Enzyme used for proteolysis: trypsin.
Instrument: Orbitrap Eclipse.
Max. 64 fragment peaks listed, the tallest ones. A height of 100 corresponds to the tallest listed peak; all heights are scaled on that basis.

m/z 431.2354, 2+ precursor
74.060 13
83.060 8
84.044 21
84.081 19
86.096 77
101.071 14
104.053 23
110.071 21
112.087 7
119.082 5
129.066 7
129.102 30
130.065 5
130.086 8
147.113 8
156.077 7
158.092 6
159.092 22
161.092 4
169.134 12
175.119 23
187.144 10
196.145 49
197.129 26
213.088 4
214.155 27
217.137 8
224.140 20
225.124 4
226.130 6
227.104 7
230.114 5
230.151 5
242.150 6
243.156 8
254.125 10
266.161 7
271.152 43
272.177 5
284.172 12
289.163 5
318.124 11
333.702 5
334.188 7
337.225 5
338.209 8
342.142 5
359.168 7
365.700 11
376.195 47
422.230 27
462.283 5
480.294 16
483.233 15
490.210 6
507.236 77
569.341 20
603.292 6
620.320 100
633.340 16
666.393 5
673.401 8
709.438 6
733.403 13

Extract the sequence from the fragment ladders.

Converting the precursor at m/z 431.2354 (2+) to neutral mass gives 860.456 Da.

y ions, from the C-terminus, starting at water plus a proton (19.018):
y1 175.119: +156.101 = R
y2 289.163: +114.044 = N
y3 376.195: +87.032 = S
y4 507.236: +131.041 = M
y5 620.320: +113.084 = L/I
y6 733.403: +113.083 = L/I
Step from the final y ion to the whole peptide (MH+): 128.06 = Q

Match = QLLMSNR, mass (calc.) = 860.454 Da. Note that the steps do not separate L from I.

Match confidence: 99%
Peaks accounted for: Imm-Q-NH3 (84.044), Imm-L/I (86.096), a1 (101.071), Imm-M (104.053), Imm-R-NH3 (112.087), y1-NH3 (158.092), y1 (175.119), a2 (214.155), b2-H2O (224.140), b2-NH3 (225.124), b2 (242.150), y2-H2O (271.152), y2 (289.163), b3-H2O (337.225), b3-NH3 (338.209), y3-NH3 (359.168), y3 (376.195), precursor-H2O²⁺ (422.230), y4-NH3 (490.210), y4 (507.236), y5-NH3 (603.292), y5 (620.320), y6 (733.403)